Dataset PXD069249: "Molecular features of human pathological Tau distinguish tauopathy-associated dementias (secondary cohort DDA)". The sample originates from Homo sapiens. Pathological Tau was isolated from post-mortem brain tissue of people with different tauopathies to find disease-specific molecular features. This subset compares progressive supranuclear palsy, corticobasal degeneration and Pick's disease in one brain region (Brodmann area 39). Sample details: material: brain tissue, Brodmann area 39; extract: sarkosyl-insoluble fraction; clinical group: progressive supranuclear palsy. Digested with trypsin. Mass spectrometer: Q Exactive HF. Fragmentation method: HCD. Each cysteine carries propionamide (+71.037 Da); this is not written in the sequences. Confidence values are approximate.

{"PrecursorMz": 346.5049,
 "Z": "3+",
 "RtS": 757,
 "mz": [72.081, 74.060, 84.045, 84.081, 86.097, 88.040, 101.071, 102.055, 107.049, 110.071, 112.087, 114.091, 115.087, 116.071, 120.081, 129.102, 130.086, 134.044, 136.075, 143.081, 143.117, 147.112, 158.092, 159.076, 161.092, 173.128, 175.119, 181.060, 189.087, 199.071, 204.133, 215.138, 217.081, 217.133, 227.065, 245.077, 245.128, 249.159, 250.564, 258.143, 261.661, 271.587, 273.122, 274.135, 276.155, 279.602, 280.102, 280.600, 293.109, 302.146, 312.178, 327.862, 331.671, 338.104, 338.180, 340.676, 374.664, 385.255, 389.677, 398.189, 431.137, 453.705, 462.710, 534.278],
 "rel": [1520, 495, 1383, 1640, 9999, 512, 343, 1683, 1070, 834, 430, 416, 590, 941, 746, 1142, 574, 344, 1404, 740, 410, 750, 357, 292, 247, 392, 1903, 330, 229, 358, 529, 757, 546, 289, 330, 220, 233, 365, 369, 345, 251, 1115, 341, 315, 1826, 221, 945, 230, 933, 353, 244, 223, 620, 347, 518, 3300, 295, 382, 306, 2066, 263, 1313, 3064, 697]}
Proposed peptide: LEDEGRYR [0.99]
Monoisotopic mass: 1036.4938 Da
Precursor mass error: -0.9 ppm
Bond coverage: 6 of 7
From protein: Hyaluronan and proteoglycan link protein 2 (HAPLN2, Q9GZV7)
Location: 120-127
Precursor neutral mass: 1036.493 Da
Fragment annotation: 175.12 y1, 338.18 y2, 276.16 y4++, 340.68 y5++, 398.19 y6++, 462.71 y7++, 158.09 y1-NH3, 534.28 y4-NH3, 331.67 y5-H2O++, 389.68 y6-NH3++, 453.71 y7-H2O++, 215.14 a2, 217.08 int(ED-CO), 227.07 int(ED-H2O), 245.08 int(ED), 431.14 int(EDEG), 84.05 imm. E-H2O, 86.10 imm. L/I, 88.04 imm. D, 102.06 imm. E, 112.09 imm. R-NH3, 136.08 imm. Y